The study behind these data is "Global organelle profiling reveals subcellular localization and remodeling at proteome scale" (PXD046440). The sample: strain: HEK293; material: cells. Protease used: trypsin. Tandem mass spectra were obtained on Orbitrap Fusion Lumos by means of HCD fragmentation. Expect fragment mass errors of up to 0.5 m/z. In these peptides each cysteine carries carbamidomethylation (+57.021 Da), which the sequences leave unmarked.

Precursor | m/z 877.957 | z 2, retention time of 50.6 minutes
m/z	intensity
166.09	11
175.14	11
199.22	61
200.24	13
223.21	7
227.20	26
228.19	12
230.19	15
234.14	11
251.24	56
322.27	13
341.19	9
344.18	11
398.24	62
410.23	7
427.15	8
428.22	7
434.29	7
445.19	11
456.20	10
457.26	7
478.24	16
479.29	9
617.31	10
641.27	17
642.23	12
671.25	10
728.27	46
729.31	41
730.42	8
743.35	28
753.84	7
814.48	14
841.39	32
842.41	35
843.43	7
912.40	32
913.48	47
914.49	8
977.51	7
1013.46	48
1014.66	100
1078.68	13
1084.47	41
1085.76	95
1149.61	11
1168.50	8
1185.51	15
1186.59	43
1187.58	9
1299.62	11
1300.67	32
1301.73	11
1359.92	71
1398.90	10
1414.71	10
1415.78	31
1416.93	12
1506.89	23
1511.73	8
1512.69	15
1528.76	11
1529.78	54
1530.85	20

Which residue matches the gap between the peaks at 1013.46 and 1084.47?
Subtraction gives 71.01, which matches the residue mass of alanine (A) (71.04).

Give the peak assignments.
{"y1": 175.14, "y2": 322.27, "y4": 478.24, "y5": 641.27, "y6": 728.27, "y7": 841.39, "y8": 912.40, "y9": 1013.46, "y10": 1084.47, "y11": 1185.51, "y12": 1299.62, "y13": 1414.71, "y14": 1528.76, "b2": 227.20, "b3": 341.19, "b4": 456.20, "b6": 671.25, "y11-NH3": 1168.50, "y14-NH3": 1511.73, "a2": 199.22}

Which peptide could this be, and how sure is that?
LINDNTATALSYGVFR, probability 99%

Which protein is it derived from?
Hypoxia up-regulated protein 1 (HYOU1, Q9Y4L1, Homo sapiens), residues 202 to 217.

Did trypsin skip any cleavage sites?
None were missed.

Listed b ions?
b2, b3, b4 and b6.

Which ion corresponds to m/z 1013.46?
Identity of m/z 1013.46: y9 - the last 9 residues (TALSYGVFR), charge 1+.